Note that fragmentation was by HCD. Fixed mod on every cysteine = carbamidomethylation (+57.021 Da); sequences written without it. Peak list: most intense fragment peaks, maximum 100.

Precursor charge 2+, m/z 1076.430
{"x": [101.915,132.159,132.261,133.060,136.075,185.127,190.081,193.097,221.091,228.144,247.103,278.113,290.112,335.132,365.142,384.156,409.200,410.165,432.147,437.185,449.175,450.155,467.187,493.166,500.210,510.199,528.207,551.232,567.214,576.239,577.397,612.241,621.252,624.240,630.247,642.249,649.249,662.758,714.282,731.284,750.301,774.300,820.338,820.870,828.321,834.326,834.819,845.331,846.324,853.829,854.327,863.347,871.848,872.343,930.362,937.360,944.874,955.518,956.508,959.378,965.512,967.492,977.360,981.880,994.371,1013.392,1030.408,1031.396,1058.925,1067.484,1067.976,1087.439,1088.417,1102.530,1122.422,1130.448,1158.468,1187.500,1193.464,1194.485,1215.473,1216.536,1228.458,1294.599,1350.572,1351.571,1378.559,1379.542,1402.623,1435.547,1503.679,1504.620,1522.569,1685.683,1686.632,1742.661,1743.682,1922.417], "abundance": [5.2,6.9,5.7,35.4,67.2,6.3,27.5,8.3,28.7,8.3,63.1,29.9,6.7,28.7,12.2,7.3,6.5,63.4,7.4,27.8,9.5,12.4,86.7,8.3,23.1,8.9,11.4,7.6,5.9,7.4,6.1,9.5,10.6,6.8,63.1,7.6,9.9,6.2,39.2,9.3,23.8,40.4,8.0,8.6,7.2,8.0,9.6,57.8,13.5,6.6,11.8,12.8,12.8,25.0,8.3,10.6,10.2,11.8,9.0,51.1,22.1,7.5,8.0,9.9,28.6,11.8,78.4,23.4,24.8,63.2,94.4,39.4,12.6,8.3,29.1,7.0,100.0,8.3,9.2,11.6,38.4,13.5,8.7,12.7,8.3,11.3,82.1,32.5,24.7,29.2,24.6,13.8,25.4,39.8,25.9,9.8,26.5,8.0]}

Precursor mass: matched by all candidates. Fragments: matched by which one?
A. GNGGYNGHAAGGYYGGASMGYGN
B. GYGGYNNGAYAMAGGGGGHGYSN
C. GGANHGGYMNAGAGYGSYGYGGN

Answer: C
Matches among the b and y ions: 6 for A, 7 for B and 23 for C.

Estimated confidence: 0.99
Annotated peaks: 133.06: y1 +N | 190.08: y2 +G | 247.10: y3 +G | 410.17: y4 +Y | 467.19: y5 +G | 630.25: y6 +Y | 774.30: y8 +GS | 937.36: y9 +Y | 994.37: y10 +G | 1122.42: y12 +GA | 1193.46: y13 +A | 437.19: b5 | 551.23: b7 +GG | 714.28: b8 +Y | 845.33: b9 +M | 959.38: b10 +N | 1030.41: b11 +A | 1087.44: b12 +G | 1158.47: b13 +A | 1215.47: b14 +G | 1378.56: b15 +Y | 1435.55: b16 +G | 1685.68: b18 +SY | 1742.66: b19 +G | 871.85: b19^2 | 981.88: b21^2 +YG | 450.16: y5-NH3 | 977.36: y10-NH3 | 828.32: b9-NH3 | 1013.39: b11-NH3 | 1504.62: b17-H2O | 834.33: b18-H2O^2 | 834.82: b18-NH3^2 | 863.35: b19-NH3^2 | 944.87: b20-NH3^2 | 1187.50: a14 | 193.10: GY-CO internal | 221.09: GY internal | 278.11: GGY internal | 335.13: GYGG internal | 365.14: GYGS internal | 384.16: YGY internal | 136.08: imm. Y | 872.34: b19^2 M+1